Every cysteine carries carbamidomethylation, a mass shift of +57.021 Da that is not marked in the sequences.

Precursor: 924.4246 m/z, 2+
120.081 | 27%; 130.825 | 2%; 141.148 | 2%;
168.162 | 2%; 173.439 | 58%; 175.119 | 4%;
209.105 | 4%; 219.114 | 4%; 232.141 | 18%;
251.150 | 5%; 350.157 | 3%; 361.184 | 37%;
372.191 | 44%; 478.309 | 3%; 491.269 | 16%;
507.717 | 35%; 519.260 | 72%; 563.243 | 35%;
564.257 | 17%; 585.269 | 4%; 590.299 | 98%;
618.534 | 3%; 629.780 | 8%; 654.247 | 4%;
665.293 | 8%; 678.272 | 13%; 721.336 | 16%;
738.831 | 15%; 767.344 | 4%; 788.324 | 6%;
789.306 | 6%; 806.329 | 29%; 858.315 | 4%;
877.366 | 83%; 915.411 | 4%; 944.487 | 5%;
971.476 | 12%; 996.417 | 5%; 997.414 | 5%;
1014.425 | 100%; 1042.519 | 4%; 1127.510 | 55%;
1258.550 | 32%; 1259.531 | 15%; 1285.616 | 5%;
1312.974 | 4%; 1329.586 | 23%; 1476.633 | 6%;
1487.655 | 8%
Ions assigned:
ion	m/z
y(1) +R	175.119
y(2) +G	232.141
y(3) +E	361.184
y(5) +SD	563.243
y(6) +D	678.272
y(7) +Q	806.329
y(8) +A	877.366
y(9) +H	1014.425
y(9)^2	507.717
y(10) +L	1127.510
y(10)^2	564.257
y(11) +M	1258.550
y(11)^2	629.780
y(12) +A	1329.586
y(12)^2	665.293
y(13)^2 +F	738.831
b(3) +[-17.0265]-QFL	372.191
b(4) +F	519.260
b(5) +A	590.299
b(6) +M	721.336
b(8) +LH	971.476
b(9) +A	1042.519
b(11) +QD	1285.616
b(13) +SD	1487.655
y(7)-H2O	788.324
y(7)-NH3	789.306
y(9)-H2O	996.417
a(4)	491.269
prec-H2O^2	915.411
int(HA)	209.105
int(FA)	219.114
int(LH)	251.150
int(FAM)	350.157
imm. F	120.081
y(9)-H2O isotope	997.414
Top hit: [-17.0265]-QFLFAMLHAQDSDEGR
Certainty: 99%
Other contenders: none close
PTMs: cyclisation to pyroglutamate on the N-terminus
Molecular formula: C81H118N22O26S
Explained intensity: 88%
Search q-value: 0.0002
Species: Mus musculus
Stretches of unproven order: Q1-L3, S12-D13

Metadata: The sample material stems from Mus musculus. Experimental condition: material: testis lysate; treatment: SLX/SLXL1 antibody immunoprecipitation. Protease used: trypsin. The technique used to fragment the peptides was HCD.